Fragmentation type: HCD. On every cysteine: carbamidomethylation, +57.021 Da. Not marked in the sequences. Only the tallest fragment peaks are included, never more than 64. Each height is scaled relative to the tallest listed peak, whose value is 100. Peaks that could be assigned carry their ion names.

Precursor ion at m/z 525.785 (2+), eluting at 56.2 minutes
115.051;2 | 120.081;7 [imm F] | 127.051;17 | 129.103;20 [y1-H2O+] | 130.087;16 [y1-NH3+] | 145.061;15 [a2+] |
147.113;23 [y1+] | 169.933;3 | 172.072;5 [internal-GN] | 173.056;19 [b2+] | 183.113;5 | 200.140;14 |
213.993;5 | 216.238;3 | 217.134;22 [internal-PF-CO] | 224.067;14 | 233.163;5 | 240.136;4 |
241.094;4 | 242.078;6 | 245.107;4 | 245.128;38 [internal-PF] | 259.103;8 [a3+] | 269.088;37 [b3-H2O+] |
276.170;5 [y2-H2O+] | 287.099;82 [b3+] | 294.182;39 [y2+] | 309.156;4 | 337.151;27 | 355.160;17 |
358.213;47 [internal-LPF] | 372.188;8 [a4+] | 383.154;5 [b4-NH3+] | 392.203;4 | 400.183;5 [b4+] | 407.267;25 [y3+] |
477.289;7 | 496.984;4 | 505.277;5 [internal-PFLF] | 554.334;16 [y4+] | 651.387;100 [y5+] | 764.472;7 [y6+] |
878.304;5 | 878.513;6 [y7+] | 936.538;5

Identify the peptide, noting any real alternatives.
{"N[+0.9840]GNLPFLFK": 0.99}